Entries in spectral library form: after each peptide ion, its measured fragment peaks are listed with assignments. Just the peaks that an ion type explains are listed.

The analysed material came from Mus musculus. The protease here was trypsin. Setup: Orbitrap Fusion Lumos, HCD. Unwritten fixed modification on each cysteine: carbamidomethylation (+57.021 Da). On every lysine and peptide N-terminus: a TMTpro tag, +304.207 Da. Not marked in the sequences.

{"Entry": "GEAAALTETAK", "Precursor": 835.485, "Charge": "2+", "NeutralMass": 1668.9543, "MZ": [305.216,451.321,491.277,522.356,562.316,623.408,633.352,704.390,752.449,817.476,853.495,918.518,1037.615,1047.567], "rel": [31.1,70.1,29.6,43.8,39.0,39.9,73.3,100.0,27.8,65.9,28.3,28.9,45.0,41.5], "assignment": ["tag ion","y1","b2","y2","b3","y3","b4","b5","y4","b6","y5","b7","y7","b8"]}
Assignment confidence: firm